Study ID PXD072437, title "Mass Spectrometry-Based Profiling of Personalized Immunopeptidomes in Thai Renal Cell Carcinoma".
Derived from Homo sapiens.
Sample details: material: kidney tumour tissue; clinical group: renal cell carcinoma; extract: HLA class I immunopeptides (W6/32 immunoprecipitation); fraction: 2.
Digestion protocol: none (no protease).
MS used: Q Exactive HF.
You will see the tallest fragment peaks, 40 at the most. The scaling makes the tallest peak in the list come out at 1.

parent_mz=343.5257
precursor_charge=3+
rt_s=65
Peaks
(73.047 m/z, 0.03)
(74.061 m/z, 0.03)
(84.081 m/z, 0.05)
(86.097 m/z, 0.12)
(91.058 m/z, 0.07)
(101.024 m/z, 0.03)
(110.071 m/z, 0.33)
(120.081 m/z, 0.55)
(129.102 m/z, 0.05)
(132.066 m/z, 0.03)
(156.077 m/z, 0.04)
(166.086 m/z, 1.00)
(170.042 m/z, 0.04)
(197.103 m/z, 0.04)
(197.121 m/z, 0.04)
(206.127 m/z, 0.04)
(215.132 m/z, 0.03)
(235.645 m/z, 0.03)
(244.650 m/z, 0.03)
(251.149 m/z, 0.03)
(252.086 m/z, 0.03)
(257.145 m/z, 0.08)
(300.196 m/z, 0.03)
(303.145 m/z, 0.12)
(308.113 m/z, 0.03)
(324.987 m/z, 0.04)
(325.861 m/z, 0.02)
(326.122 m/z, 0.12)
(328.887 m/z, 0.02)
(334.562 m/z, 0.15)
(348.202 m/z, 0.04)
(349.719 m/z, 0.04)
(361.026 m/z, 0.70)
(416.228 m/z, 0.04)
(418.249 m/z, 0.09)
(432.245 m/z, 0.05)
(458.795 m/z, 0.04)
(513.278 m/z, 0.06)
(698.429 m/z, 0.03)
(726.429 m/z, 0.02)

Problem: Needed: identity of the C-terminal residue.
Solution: F = phenylalanine.

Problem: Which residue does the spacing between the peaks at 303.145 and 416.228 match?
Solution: The step is 113.083; leucine or isoleucine (L/I) has residue mass 113.084 and matches it.

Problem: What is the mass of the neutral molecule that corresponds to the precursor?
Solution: In daltons, 1027.555, from (m/z − 1.00728) × 3.

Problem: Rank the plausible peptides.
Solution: GRKSSPLHF, 99%

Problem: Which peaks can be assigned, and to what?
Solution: y1 +F = 166.086, y2 +H = 303.145, y3 +L = 416.228, y4 +P = 513.278, y4 2+ = 257.145, b4 2+ = 215.132, b7 +SPL = 726.429, b8 2+ +H = 432.245, b2-NH3 = 197.103, b4-H2O 2+ = 206.127, a7 = 698.429, internal LH = 251.149, internal PLH = 348.202, imm K-NH3 = 84.081, imm L/I = 86.097, imm H = 110.071, imm F = 120.081

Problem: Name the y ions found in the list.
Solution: y1, y2, y3 and y4.

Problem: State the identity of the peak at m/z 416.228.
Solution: The ion at m/z 416.228 is y3, corresponding to the last 3 residues (LHF), charge 1+.

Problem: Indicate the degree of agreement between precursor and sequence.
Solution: Calc. m/z 343.5260, error -1.0 ppm.